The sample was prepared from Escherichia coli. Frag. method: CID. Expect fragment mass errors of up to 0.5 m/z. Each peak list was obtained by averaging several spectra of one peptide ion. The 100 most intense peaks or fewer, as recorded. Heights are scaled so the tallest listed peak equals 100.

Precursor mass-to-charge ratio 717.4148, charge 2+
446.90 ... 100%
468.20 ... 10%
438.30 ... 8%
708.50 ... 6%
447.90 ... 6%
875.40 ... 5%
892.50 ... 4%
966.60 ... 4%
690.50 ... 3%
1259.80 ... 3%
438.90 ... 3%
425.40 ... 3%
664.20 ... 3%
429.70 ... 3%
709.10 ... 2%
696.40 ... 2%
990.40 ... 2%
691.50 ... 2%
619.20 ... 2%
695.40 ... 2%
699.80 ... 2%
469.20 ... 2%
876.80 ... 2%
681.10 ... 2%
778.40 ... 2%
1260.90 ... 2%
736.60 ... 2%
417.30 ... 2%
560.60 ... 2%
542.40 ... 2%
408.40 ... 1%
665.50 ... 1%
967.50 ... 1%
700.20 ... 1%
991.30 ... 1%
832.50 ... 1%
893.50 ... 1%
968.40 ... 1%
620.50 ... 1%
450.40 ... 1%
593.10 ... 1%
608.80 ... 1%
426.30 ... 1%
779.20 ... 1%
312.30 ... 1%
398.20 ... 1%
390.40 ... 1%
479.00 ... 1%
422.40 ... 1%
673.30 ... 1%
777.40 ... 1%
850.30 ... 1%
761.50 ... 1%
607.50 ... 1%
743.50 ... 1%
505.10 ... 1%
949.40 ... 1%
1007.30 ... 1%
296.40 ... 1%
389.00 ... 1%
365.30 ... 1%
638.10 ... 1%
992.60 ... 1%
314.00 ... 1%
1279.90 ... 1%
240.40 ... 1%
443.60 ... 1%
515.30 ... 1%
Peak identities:
y4	468.20
y8	892.50
y8^2	446.90
b9	966.60
b12	1259.80
y8-17	875.40
y9-17	990.40
precursor-18^2	708.50
y4 M+1	469.20
y8 M+1	893.50
b9 M+1	967.50
y9-17 M+1	991.30
b12 M+1	1260.90
Candidates, best first:
1. VTIIDPNGRPPVR: 0.90
Mods: none | Elemental formula: C63H108N20O18 | Share of listed intensity explained: 64% | Bond coverage: 3 of 12 | Residues whose order the peaks leave open: V1-D5, P6-R9, P10-V12